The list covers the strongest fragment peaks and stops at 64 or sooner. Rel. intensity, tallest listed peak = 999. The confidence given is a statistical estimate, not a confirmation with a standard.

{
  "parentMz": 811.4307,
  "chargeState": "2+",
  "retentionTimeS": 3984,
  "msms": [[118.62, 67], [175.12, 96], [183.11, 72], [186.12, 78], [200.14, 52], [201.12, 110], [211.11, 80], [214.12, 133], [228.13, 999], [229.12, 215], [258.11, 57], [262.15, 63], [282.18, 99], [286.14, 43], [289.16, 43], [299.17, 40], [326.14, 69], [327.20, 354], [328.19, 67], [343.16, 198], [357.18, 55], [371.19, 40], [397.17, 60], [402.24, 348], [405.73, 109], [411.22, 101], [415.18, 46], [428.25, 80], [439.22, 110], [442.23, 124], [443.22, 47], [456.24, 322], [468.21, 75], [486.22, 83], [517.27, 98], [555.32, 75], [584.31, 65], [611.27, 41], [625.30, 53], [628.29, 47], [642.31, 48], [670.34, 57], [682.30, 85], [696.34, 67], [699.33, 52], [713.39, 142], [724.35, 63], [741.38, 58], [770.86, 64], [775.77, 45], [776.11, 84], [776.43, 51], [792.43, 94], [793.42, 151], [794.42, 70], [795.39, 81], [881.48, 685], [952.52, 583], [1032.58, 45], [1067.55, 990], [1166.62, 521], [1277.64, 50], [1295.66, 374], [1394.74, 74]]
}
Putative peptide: LNVEVDAAPPVDLNR
Confidence: 0.99
Mods: none
Elemental formula: C70H116N20O24
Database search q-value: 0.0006
Protein's organism: Homo sapiens
Measured neutral mass: 1620.847 Da
What each peak is:
228.13 b2
1067.55 y10
881.48 y8
952.52 y9
1166.62 y11
1295.66 y12
327.20 b3
402.24 y3
456.24 b4
229.12 VE internal
343.16 NVE internal
793.42 y7-17
713.39 y6
214.12 NV internal
442.23 NVEV internal
201.12 VE-28 internal
439.22 b4-17
405.73 y7^2
517.27 y4
175.12 y1
792.43 y7-18
795.39 b8-17
211.11 b2-17
428.25 a4
186.12 NV-28 internal
555.32 b5
328.19 VEV internal
724.35 b7-17
741.38 b7
670.34 b6
258.11 DAA internal
357.18 VDAA internal
200.14 a2
1277.64 y12-18
443.22 VEVD internal
415.18 EVDA internal
286.14 VDA internal
289.16 y2

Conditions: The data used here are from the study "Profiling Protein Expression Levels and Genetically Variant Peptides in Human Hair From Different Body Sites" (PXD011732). The origin of the sample is Homo sapiens. Proteins were subjected to digestion with trypsin. The peptide ions were fragmented by HCD; the mass spectrometer was Q Exactive.